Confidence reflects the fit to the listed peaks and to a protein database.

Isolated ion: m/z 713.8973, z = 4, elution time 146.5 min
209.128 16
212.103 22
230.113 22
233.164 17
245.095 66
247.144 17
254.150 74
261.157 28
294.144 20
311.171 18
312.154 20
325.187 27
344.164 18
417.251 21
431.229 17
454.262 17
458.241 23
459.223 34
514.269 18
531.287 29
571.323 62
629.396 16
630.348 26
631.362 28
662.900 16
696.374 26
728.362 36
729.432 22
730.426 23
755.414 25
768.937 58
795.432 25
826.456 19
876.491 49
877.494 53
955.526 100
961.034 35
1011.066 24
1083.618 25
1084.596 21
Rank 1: QTVFLPM(+15.99)VGLVDPDKLKPNDLVGVNK
Conf.: 0.90
Could also be: none in contention
Mods: oxidation on M7; Elemental formula: C129H214N32O38S; Calculated mass: 2851.5518 Da; Intensity explained: 62%; Taxon: Saccharomyces cerevisiae; Neutral mass: 2851.560 Da; Residues the ladder does not order: Q1-T2, V3-L5, P6-V8, G9-V11, P13-D14, K15-L16, P18-D20, L21-V22, G23-V24, N25-K26
Peak assignments: 261.16 = y2 | 417.25 = y4 | 209.13 = y4^2 | 629.40 = y6 | 955.53 = y9 | 1083.62 = y10 | 662.90 = y12^2 | 768.94 = y14^2 | 826.46 = y15^2 | 961.03 = y18^2 | 755.41 = y21^3 | 230.11 = b2 | 212.10 = b2-H2O | 311.17 = b3-H2O | 312.15 = b3-NH3 | 458.24 = b4-H2O | 459.22 = b4-NH3 | 571.32 = b5-H2O | 1084.60 = b10-H2O | 876.49 = b16-H2O^2 | 245.10 = int(PM(+15.99)) | 247.14 = int(VF) | 344.16 = int(PM(+15.99)V) | 514.27 = int(PM(+15.99)VGL)

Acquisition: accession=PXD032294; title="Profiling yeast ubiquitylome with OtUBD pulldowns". Origin (species): Saccharomyces cerevisiae. Recorded for this sample: material: whole cell lysate, affinity pulldown eluate; medium: YPD; time: mid-exponential phase. The enzyme used for digestion was trypsin. Analysis was carried out on Q Exactive.